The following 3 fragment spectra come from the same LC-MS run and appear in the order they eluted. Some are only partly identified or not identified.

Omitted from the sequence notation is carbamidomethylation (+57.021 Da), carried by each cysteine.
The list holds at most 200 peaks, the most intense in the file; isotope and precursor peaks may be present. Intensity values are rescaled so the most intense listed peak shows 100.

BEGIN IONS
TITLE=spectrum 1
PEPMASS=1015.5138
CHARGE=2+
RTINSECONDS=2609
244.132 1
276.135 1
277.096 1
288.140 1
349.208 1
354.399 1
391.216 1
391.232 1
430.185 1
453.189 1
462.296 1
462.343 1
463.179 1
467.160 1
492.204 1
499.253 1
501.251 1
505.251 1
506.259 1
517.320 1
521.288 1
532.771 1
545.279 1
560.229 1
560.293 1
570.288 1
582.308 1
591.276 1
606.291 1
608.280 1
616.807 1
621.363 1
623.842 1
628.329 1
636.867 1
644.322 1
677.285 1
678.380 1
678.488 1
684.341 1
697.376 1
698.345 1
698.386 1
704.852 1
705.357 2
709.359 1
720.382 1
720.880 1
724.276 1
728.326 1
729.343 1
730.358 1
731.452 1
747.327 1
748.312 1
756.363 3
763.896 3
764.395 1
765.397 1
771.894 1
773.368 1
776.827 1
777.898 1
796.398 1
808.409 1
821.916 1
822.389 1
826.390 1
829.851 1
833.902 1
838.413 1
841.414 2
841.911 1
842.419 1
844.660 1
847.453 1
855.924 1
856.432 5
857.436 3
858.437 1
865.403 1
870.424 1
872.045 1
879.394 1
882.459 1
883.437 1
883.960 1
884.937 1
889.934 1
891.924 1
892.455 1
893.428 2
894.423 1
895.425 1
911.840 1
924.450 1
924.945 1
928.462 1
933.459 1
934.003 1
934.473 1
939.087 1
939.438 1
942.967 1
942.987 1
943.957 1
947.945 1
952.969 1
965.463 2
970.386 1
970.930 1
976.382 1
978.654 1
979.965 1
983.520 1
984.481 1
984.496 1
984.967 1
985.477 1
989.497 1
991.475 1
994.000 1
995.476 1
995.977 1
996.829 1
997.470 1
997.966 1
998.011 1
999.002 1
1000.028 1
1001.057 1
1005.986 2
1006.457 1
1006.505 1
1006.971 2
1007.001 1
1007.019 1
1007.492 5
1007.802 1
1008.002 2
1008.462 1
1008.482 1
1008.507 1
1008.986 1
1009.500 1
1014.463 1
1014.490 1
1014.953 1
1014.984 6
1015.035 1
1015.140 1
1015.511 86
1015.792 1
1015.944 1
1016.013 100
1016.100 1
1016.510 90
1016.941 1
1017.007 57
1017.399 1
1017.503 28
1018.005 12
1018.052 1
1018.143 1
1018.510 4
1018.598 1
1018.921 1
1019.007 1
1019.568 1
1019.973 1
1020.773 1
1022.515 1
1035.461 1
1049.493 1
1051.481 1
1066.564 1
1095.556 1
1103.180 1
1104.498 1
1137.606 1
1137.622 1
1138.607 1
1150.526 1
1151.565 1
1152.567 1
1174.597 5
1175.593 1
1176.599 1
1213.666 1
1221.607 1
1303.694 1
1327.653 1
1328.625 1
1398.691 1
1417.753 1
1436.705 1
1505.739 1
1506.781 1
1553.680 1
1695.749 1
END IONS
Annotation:
ion	m/z
y3 +TTK	349.21
y6 +FME	756.36
y7 +H	893.43
y10 +PLA	1174.60
y12++ +HK	720.38
y13++ +S	763.90
b2 +FQ	276.14
b5 +LDS	591.28
b6 +H	728.33
b7 +K	856.43
b9 +PL	1066.56
b10 +A	1137.61
b14++	841.41
b15++ +T	891.92
b7-H2O	838.41
b10-H2O++	560.29
b15-NH3++	883.44
b16-H2O++	933.46
parent-H2O++	1006.51
parent++	1015.51
y12++ M+1	720.88
y13++ M+1	764.40
b14++ M+1	841.91
b14++ M+2	842.42
b7 M+1	857.44
b7 M+2	858.44
y7 M+1	894.42
y7 M+2	895.43
parent-H2O++ M+1	1007.00
parent++ M+1	1016.01
parent++ M+2	1016.51
parent++ M+3	1017.01
b10 M+1	1138.61
y10 M+1	1175.59
y10 M+2	1176.60
ID: FQLDSHKPLAHFMETTK
Certainty: confident, 99%
Modified residues: none
Intensity explained: 70%
Observed mass: 2029.013 Da
Order taken from the database: F1-Q2, L3-D4, P8-L9, F12-E14, T16-K17

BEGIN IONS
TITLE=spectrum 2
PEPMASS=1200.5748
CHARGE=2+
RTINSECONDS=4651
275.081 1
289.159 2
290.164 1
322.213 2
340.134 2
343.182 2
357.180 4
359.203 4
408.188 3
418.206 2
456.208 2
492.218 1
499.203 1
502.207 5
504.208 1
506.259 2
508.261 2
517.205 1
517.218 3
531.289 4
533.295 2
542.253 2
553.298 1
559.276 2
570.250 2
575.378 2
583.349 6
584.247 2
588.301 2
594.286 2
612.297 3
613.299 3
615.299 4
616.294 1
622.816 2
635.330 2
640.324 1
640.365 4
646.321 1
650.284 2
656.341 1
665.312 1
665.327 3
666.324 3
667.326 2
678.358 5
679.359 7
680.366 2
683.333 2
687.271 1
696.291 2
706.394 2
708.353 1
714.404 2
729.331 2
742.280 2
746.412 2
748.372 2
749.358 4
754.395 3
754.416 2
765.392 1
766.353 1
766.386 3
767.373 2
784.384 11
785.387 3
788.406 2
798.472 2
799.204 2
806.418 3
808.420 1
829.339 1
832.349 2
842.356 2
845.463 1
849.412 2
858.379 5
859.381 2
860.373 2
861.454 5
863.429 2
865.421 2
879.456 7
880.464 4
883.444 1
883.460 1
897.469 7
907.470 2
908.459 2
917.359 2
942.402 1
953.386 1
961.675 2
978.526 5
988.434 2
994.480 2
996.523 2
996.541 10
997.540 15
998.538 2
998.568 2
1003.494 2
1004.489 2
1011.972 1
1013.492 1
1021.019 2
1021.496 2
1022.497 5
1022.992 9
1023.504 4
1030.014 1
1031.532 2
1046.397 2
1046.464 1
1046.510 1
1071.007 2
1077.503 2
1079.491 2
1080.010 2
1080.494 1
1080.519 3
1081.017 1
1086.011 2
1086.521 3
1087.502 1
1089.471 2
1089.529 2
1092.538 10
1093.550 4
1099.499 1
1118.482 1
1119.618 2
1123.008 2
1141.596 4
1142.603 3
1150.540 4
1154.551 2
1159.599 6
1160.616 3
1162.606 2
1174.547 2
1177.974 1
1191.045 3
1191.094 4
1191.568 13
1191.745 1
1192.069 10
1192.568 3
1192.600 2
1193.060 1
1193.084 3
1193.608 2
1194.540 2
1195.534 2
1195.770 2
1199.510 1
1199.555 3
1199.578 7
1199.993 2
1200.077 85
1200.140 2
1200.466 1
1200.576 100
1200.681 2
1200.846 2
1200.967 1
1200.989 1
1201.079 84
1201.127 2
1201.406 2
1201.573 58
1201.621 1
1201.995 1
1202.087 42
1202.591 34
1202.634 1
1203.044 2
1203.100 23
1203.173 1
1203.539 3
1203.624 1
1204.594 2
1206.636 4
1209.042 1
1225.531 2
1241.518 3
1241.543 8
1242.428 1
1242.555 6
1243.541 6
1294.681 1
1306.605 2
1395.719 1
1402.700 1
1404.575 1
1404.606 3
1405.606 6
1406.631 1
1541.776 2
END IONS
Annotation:
ion	m/z
y10	1241.54
y11 +Y	1404.61
y18++	1022.50
y19++ +N	1079.49
b3 +EIN	357.18
b6 +PAS	612.30
b7 +A	683.33
b8 +T	784.38
b9 +L	897.47
b10 +V	996.54
b11 +Y	1159.60
y9-CH4SO	1080.49
y18-H2O++	1013.49
y19-NH3++	1071.01
b6-H2O	594.29
b7-H2O	665.33
b8-H2O	766.39
b9-H2O	879.46
b10-H2O	978.53
b11-H2O	1141.60
parent-H2O++	1191.57
parent++	1200.58
b8 M+1	785.39
b9-H2O M+1	880.46
y18++ M+1	1022.99
b11-H2O M+1	1142.60
parent-H2O++ M+1	1192.07
parent-H2O++ M+2	1192.57
parent-H2O++ M+3	1193.06
y10 M+1	1242.56
ID: EINPASATLVYPCMGIM(+15.99)QFNK
Certainty: likely, 65%
Runners-up: EINPASATLVYPCM(+15.99)GIMQFNK, unlikely, 25%
These differ only in where the modification sits.
Observed mass: 2399.135 Da
Probable second peptide in the scan: VQNCLNEFTSLANTQFIENR [z=2] - y2 289.16, y3 418.21, b4 502.21, y4 531.29, y5 678.36, b6 729.33, y6 806.42, b7 858.38, y9 1092.54, b11 1306.61

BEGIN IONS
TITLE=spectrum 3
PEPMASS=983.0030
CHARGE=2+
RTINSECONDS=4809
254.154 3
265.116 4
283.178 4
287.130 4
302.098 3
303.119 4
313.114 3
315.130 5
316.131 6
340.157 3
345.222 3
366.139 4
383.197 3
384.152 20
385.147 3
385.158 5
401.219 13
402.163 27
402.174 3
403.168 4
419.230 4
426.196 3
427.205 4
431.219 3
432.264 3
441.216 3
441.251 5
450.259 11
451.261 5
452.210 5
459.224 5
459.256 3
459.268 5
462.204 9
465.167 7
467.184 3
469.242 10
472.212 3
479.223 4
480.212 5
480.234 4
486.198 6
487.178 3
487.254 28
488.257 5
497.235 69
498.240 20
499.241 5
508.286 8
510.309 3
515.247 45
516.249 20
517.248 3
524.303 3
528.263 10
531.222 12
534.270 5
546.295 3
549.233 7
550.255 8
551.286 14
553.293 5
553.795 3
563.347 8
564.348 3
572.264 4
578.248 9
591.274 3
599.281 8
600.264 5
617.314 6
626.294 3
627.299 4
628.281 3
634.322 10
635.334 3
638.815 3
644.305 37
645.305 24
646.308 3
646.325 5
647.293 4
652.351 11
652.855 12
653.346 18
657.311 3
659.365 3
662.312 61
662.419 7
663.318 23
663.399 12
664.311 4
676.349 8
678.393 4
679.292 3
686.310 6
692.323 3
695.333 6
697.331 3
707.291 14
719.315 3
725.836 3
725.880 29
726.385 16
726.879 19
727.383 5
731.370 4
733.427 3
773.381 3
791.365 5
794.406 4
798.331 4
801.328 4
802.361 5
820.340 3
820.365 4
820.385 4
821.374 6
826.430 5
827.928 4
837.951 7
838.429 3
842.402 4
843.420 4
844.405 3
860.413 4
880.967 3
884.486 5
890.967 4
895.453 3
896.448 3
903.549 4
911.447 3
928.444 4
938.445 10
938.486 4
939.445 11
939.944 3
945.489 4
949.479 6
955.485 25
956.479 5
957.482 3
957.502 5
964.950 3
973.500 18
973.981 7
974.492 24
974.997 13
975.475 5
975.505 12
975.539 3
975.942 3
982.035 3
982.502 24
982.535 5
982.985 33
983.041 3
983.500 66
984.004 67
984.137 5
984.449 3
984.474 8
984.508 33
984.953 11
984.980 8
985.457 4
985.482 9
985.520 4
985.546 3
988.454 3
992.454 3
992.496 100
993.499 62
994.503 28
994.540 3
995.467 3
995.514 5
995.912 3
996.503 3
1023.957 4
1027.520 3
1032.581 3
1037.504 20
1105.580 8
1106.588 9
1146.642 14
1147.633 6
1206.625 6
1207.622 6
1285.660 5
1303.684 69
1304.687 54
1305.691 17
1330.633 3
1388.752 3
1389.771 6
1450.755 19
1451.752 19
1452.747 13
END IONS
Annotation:
ion	m/z
y3 +AVR	345.22
y4 +Y	508.29
y6 +GI	678.39
y7 +C	838.43
y8 +G	895.45
y9 +P	992.50
y10 +L	1105.58
y10++	553.29
y11 +T	1206.63
y12 +P	1303.68
y12++	652.35
y13 +F	1450.76
y13++	725.88
b3 +ADQ	315.13
b4 +S	402.16
b5 +I	515.25
b6 +F	662.31
b8 +PT	860.41
b9 +L	973.50
y9-NH3	975.48
y12-H2O	1285.66
y16-H2O++	880.97
y17-H2O++	938.49
b4-H2O	384.15
b5-H2O	497.24
b6-H2O	644.31
b8-H2O	842.40
b9-H2O	955.49
a3	287.13
a5	487.25
a6	634.32
parent-H2O++	973.98
parent-NH3++	974.49
int(PTLPGC)	626.29
b4-H2O M+1	385.16
b4 M+1	403.17
a5 M+1	488.26
b5-H2O M+1	498.24
b5-H2O M+2	499.24
b5 M+1	516.25
b5 M+2	517.25
y10++ M+1	553.80
b6-H2O M+1	645.31
b6-H2O M+2	646.31
y12++ M+1	652.86
b6 M+1	663.32
y13++ M+1	726.39
parent-NH3++ M+1	975.00
parent-NH3++ M+2	975.51
y9 M+1	993.50
y9 M+2	994.50
y9 M+3	995.51
y10 M+1	1106.59
y11 M+1	1207.62
y12 M+1	1304.69
y12 M+2	1305.69
y13 M+1	1451.75
y13 M+2	1452.75
ID: ADQSIFPTLPGCGIYAVR
Certainty: confident, 99%
Modified residues: only the fixed ones
Intensity explained: 53%
Observed mass: 1963.991 Da
Order taken from the database: A1-Q3, G13-I14, A16-R18
Probable second peptide in the scan: YEDGIEINEQIVITTTK [z=2] - y4 450.26, b5 578.25, b6 707.29, y8 903.55, y10 1146.64

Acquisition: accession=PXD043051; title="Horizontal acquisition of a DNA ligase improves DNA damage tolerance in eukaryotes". Material from Adineta vaga was analysed. Recorded for this sample: material: whole animal soluble protein extract. Enzyme used for proteolysis: trypsin. Analysis was carried out on timsTOF Pro.